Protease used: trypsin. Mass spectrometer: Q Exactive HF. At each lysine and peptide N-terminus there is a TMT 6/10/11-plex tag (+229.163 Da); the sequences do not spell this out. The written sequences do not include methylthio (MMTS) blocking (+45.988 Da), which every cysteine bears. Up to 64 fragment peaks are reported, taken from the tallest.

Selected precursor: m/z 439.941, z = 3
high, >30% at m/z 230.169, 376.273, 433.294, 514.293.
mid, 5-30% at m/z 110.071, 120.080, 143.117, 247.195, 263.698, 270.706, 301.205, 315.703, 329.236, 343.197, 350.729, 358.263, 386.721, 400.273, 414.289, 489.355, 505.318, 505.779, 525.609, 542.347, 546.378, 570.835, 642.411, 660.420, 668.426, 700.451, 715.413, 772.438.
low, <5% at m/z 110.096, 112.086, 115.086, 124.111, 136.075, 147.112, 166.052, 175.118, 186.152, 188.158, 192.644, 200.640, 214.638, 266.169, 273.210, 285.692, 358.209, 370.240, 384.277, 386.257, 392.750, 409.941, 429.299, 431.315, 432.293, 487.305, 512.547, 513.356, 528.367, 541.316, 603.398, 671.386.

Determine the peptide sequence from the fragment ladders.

Converting the precursor at m/z 439.941 (3+) to neutral mass gives 1316.801 Da.

y ions read from the C-terminal end; the starting point is water plus a proton (19.018):
y1 376.273: +357.255 = K(+229.16)
y2 489.355: +113.082 = L/I
y3 546.378: +57.023 = G
Remaining mass between the last y ion and MH+: 771.43 = a stretch of undetermined residues

b ladder as read from the N-terminus, with a proton (1.007) as the base:
b1 329.236: +328.229 = V with the terminal +229.16
b2 400.273: +71.037 = A
b3 487.305: +87.032 = S
b ion 772.438: +285.133 = possibly E + R, or V + W
MH+ less water exceeds the last b ion by 527.36, corresponding to a stretch of undetermined residues

Combined: VAS{285.133}GLK. These steps give only the mass of each gap. L is written for L/I.

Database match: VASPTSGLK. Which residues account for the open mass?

285.133 = PTS (calculated 285.132)
Peptide mass: 1316.807 Da (calculated).

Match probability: 99%
What each peak is:
y1+ 376.273
y2+ 489.355
y3+ 546.378
b1+ 329.236
b2+ 400.273
b3+ 487.305
b6+ 772.438
y1-H2O+ 358.263
y3-H2O+ 528.367
intact tag 230.169